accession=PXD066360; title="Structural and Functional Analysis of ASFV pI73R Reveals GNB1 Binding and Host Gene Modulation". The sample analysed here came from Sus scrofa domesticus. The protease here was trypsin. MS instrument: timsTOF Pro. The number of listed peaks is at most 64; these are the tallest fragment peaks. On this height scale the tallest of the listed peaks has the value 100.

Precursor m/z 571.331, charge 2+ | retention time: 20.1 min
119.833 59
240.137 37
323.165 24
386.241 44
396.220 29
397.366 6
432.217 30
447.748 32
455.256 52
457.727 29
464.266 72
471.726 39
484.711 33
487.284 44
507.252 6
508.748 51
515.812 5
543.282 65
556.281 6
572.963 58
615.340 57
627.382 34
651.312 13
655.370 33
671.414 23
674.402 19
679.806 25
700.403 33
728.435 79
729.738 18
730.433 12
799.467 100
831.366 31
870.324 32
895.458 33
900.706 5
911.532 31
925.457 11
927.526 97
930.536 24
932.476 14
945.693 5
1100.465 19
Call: TLQALQTPAAK (0.99)
Chemical formula: C50H88N14O16
Share of listed intensity explained: 44%
Bonds covered: 6 of 10
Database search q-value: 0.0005
Assignments: 386.24 [y4]; 396.22 [b4-H2O]; 455.26 [y9-H2O^2]; 464.27 [y9^2]; 487.28 [y5]; 615.34 [y6]; 627.38 [a6]; 655.37 [b6]; 728.44 [y7]; 799.47 [y8]; 927.53 [y9]